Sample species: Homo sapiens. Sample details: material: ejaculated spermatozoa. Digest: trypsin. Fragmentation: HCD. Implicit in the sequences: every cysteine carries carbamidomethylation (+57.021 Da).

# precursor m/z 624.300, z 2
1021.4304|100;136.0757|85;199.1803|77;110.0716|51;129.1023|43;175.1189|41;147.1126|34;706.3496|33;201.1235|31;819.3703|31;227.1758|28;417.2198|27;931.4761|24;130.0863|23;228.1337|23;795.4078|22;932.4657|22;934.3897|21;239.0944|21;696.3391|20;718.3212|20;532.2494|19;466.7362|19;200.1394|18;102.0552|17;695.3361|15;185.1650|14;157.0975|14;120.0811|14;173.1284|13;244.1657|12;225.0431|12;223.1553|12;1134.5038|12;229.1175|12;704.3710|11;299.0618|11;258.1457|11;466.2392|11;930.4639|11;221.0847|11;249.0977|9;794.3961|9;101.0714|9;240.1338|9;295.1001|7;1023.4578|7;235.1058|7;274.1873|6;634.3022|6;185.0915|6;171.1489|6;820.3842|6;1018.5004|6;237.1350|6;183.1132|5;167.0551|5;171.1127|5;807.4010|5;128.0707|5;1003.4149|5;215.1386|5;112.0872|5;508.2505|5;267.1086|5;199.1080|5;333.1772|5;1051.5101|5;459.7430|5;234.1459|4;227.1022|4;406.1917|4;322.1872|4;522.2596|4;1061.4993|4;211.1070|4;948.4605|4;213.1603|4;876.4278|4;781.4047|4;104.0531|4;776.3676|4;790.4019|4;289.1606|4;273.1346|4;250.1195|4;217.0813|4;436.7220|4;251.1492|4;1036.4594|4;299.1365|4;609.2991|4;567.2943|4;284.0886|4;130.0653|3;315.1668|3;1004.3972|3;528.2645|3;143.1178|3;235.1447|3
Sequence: ILSDTWDQNR, probability 90%
PTMs: none
Calculated monoisotopic mass: 1246.5942 Da
Intensity explained: 30%
Backbone bonds with an ion: 9 of 9
Neutral mass: 1246.585 Da
Fragment ions:
imm Q 101.07
imm R-NH3 112.09
y1 175.12
a2 199.18
b2 227.18
y2 289.16
y3 417.22
y4 532.25
y5 718.32
y6 819.37
y7 934.39
y8-H2O 1003.41
y8-NH3 1004.40
y8 1021.43
y9 1134.50